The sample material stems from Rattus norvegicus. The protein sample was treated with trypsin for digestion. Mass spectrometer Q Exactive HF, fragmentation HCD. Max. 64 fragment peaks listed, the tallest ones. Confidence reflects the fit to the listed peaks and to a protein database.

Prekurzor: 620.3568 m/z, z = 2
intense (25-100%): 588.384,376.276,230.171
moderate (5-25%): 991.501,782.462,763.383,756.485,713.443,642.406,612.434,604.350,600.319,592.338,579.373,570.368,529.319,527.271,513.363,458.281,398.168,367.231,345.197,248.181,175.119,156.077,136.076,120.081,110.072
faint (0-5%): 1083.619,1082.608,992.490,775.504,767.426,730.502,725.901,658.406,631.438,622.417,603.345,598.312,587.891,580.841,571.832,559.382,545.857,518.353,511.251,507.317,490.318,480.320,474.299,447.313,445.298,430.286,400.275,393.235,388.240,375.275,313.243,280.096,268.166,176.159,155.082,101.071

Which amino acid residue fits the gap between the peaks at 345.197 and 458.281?
A gap of 113.084 fits leucine or isoleucine (L/I), residue mass 113.084.

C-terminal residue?
R, that is, arginine.

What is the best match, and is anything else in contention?
(+229.16)-DLALHQTGR
Assignment confidence: 95%

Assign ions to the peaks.
imm Q = 101.07 | imm H = 110.07 | y1 = 175.12 | tag ion = 230.17 | b1 = 345.20 | a2 = 430.29 | b2 = 458.28 | b3 = 529.32 | y5 = 598.31 | b4 = 642.41

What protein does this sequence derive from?
L-2-hydroxyglutarate dehydrogenase, mitochondrial (L2hgdh, D3ZVS2), residues 84 to 92.

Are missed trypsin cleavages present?
Count: 0.

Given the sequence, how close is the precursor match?
By calculation the m/z is 620.3540, which means an error of +4.5 ppm.